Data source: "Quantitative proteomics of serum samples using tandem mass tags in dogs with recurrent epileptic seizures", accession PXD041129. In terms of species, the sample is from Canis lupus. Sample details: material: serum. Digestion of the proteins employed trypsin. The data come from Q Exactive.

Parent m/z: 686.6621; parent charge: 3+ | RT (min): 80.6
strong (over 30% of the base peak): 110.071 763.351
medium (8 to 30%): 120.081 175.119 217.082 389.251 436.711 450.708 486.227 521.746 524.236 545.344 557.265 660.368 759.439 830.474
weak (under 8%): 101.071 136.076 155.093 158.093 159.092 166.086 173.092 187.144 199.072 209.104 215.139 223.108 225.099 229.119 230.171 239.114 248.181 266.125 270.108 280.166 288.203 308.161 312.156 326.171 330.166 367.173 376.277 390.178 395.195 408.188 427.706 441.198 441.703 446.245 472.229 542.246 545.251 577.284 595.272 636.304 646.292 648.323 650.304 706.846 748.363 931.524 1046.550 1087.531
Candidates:
- (+229.16)-SEMADHAAAWLTHQGGF [almost certain]
PTMs: a TMT 6/10/11-plex tag on the N-terminus
Chemical formula: C88[13C]4H133N24[15N]O27S
Cleavages seen: 14 of 16
Cleavage: one end was not made by the enzyme
Assigned peaks: 110.071 -> imm H | 763.351 -> b5 | 450.708 -> b6++ | 486.227 -> b7++ | 521.746 -> b8++ | 557.265 -> b9++ | 120.081 -> imm F | 230.171 -> tag ion | 159.092 -> imm W | 545.251 -> y5 | 266.125 -> int. HQ | 239.114 -> int. TH | 577.284 -> b3 | 446.245 -> b2 | 166.086 -> y1 | 648.323 -> b4 | 101.071 -> imm Q | 390.178 -> y4-H2O | 441.703 -> b6-H2O++ | 223.108 -> y2 | 215.139 -> int. LT | 650.304 -> b10++ | 646.292 -> y6 | 748.363 -> b12-H2O++ | 367.173 -> int. THQ | 187.144 -> int. LT-CO | 209.104 -> int. HA | 408.188 -> y4 | 1087.531 -> y10 | 706.846 -> b11++